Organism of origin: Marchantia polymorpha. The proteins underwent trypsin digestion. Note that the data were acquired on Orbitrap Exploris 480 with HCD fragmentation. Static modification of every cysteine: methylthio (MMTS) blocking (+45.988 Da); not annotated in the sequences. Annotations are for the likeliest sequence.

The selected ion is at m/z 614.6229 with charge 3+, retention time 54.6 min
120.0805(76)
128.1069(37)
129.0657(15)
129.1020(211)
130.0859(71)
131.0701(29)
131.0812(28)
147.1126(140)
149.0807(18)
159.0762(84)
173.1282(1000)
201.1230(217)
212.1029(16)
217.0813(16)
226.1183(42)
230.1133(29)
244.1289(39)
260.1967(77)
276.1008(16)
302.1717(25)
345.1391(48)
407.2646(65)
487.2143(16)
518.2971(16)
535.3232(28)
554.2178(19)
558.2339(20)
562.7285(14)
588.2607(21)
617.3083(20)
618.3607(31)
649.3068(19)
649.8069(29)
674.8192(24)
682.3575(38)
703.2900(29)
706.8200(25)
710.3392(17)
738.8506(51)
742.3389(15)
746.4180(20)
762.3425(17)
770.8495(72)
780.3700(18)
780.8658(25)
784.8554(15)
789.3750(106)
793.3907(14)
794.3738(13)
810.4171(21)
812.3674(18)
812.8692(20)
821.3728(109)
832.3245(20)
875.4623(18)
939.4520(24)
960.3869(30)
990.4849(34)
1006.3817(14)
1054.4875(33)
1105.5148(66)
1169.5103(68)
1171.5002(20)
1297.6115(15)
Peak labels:
* 147.11 = y1 +K
* 260.20 = y2 +L
* 407.26 = y3 +F
* 535.32 = y4 +Q
* 682.36 = y5 +M(+15.99)
* 810.42 = y6 +Q
* 939.45 = y7 +E
* 1054.49 = y8 +D
* 1169.51 = y9 +D
* 1297.61 = y10 +K
* 649.31 = y10^2
* 706.82 = y11^2 +D
* 742.34 = y12^2 +A
* 770.85 = y13^2 +G
* 821.37 = y14^2 +T
* 201.12 = b2 +SL
* 302.17 = b3 +T
* 129.10 = y1-H2O
* 130.09 = y1-NH3
* 518.30 = y4-NH3
* 618.36 = y5-CH4SO
* 746.42 = y6-CH4SO
* 793.39 = y6-NH3
* 875.46 = y7-CH4SO
* 990.48 = y8-CH4SO
* 1105.51 = y9-CH4SO
* 617.31 = y10-CH4SO^2
* 674.82 = y11-CH4SO^2
* 710.34 = y12-CH4SO^2
* 738.85 = y13-CH4SO^2
* 762.34 = y13-NH3^2
* 789.38 = y14-CH4SO^2
* 812.37 = y14-H2O^2
* 173.13 = a2
* 129.07 = internal GA
* 131.08 = internal TG-CO
* 159.08 = internal TG
* 212.10 = internal TGA-H2O
* 230.11 = internal TGA
* 244.13 = internal DK
* 276.10 = internal QM(+15.99)
* 345.14 = internal TGAD
* 120.08 = imm. F
* 649.81 = y10^2 M+1
* 812.87 = y14-H2O^2 M+1
Candidates, best first: {"SLTGADKDDEQM(+15.99)QFLK": 0.99}
Formula: C77H124N20O30S
Calculated monoisotopic mass: 1840.8513 Da
Precursor mass error: -2.4 ppm
Bonds covered: 14 of 15
Taxon: Marchantia polymorpha
Observed mass: 1840.847 Da
Order not shown by the fragments: S1-L2